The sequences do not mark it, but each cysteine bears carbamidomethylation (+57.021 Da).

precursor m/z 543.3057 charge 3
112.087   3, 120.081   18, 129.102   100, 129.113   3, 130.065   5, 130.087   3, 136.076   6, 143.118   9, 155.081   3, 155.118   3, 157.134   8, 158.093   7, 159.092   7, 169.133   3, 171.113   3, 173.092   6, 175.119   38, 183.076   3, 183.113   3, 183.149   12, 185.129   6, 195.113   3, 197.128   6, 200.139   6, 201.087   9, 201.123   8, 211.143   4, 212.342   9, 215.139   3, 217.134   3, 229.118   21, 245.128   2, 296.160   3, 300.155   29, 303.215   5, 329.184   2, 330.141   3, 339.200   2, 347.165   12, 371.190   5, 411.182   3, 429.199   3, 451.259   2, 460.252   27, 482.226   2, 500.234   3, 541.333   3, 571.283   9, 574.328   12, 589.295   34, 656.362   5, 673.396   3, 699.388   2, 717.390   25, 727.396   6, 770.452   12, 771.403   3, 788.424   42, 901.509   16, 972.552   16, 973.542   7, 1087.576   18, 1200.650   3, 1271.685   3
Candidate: KVEALDALAKELGDR
Confidence: firm
Alternatives: none
Monoisotopic mass: 1626.8941 Da | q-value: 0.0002 | Stretches of unproven order: K1-E3, G13-D14
Matched peaks:
y7+ 788.424
y1+ 175.119
y5+ 589.295
internal-VEA 300.155
y4+ 460.252
y6+ 717.390
internal-VE 229.118
y10+ 1087.576
y8+ 901.509
y9+ 972.552
y3+ 347.165
internal-LG-CO 143.118
y5-H2O+ 571.283
internal-EA 201.087
internal-VE-CO 201.123
internal-AL-CO 157.134
y1-NH3+ 158.093
b7+ 727.396
internal-AL 185.129
internal-EA-CO 173.092
internal-AK 200.139
b6+ 656.362
internal-ALDA 371.190
b2-NH3+ 211.143
imm. R 129.113
imm. R-NH3 112.087
y12+ 1271.685
y11+ 1200.650
internal-LG 171.113
y7-NH3+ 771.403
internal-EALD 429.199
y3-NH3+ 330.141
internal-EA-H2O 183.076
b5+ 541.333
b3-H2O+ 339.200
internal-AKE 329.184
y8++ 451.259

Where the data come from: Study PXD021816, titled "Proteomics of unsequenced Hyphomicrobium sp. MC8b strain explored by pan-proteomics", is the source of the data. The sample is from Hyphomicrobium sp. MC8b. Sample conditions: strain: MC8b; material: cells; medium: mineral minimal medium; time: exponential phase; genome: PRJEB40967. Peptides were generated by digestion with trypsin. Which instrument? Q Exactive HF.